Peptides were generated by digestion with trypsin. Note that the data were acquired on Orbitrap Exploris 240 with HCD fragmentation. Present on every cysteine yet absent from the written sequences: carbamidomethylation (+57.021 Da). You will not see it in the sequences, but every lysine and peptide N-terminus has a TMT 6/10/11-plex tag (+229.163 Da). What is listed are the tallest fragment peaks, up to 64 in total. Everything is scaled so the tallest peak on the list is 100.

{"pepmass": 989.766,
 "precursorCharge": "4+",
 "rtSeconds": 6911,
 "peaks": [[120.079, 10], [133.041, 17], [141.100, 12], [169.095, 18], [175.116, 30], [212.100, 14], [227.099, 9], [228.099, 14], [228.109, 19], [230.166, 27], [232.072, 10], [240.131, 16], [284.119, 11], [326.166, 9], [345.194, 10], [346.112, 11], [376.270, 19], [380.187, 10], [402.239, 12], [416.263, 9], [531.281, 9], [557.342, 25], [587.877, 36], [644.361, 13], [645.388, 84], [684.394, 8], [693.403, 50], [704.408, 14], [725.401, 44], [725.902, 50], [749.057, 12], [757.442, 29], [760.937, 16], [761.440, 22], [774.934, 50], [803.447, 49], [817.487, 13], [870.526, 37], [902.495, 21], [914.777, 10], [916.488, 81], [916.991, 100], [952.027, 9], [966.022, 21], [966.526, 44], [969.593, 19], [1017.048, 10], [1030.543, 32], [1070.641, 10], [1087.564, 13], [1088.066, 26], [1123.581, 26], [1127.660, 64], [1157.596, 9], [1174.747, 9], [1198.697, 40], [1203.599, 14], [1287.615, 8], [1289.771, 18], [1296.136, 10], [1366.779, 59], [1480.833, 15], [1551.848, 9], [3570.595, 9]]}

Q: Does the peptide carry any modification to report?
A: None.

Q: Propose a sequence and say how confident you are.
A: {"DVLFLKDCVGPEVENACANPAAGTVILLENLR": "near certain, 99%"}

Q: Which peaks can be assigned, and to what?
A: 175.116 = y1 +R, 402.239 = y3 +NL, 531.281 = y4 +E, 644.361 = y5 +L, 757.442 = y6 +L, 870.526 = y7 +I, 969.593 = y8 +V, 1070.641 = y9 +T, 1127.660 = y10 +G, 1198.697 = y11 +A, 1366.779 = y13 +PA, 1480.833 = y14 +N, 1551.848 = y15 +A, 345.194 = b1 +D, 557.342 = b3 +VL, 704.408 = b4 +F, 817.487 = b5 +L, 1174.747 = b6 +K, 587.877 = b6^2, 1289.771 = b7 +D, 645.388 = b7^2, 725.401 = b8^2 +C, 774.934 = b9^2 +V, 803.447 = b10^2 +G, 916.488 = b12^2 +PE, 966.022 = b13^2 +V, 1030.543 = b14^2 +E, 1087.564 = b15^2 +N, 416.263 = a2, 141.100 = int. PA-28, 169.095 = int. PA, 212.100 = int. NP, 227.099 = int. PE, 232.072 = int. AC, 240.131 = int. PAA, 284.119 = int. GPE, 326.166 = int. PEV, 346.112 = int. NAC, 120.079 = immonium F, 133.041 = immonium C(cam), 230.166 = whole tag, 725.902 = b8^2 iso1, 916.991 = b12^2 iso1, 966.526 = b13^2 iso1, 1088.066 = b15^2 iso1

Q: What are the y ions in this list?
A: y1, y3, y4, y5, y6, y7, y8, y9, y10, y11, y13, y14 and y15.

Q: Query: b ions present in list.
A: b1, b3, b4, b5, b6, b7, b8, b9, b10, b12, b13, b14 and b15.

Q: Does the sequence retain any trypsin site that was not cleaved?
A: Count: 1. Location: after K6.

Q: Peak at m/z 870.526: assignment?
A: The m/z 870.526 peak is y7, meaning the last 7 residues (ILLENLR), charge 1+.